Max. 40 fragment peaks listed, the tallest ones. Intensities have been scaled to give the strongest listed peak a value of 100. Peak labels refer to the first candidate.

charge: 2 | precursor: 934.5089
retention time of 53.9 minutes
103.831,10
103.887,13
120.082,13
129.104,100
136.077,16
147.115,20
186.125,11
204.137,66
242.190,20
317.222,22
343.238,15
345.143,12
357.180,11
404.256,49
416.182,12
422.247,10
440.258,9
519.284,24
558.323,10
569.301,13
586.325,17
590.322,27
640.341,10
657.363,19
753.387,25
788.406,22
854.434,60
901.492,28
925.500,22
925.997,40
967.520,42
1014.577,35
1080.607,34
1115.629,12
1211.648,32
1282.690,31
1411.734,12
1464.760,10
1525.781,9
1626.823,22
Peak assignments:
ion	m/z
y1	147.115
y2	204.137
y3	317.222
y4	404.256
y5	519.284
y6	590.322
y7	753.387
y8	854.434
y9	967.520
y10	1080.607
y11	1211.648
y12	1282.690
y13	1411.734
y14	1525.781
y15	1626.823
b2	242.190
b3	343.238
b5	586.325
b6	657.363
b7	788.406
b8	901.492
b9	1014.577
b10	1115.629
b13	1464.760
y1-H2O	129.104
y2-H2O	186.125
b4-NH3	440.258
b5-NH3	569.301
b6-NH3	640.341
precursor-H2O 2+	925.500
precursor-NH3 2+	925.997
int. TNE	345.143
int. TNEA	416.182
Imm-Y	136.077
Shortlist: {"KLTNEAMLITYADSLGK": 0.99}
Modified residues: none
Formula: C82H138N20O27S
Theoretical neutral mass: 1866.9761 Da
Precursor mass error: +14.5 ppm
Intensity explained: 93%
Cleavages seen: 15 of 16
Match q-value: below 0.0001
Stretches of unproven order: K1-L2

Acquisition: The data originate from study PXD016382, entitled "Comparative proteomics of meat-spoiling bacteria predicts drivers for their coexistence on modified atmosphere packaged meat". The sample: material: bacterial cells; medium: meat simulation medium; time: exponential growth phase. Protease used: trypsin. Recorded with HCD fragmentation (instrument: Q Exactive HF-X).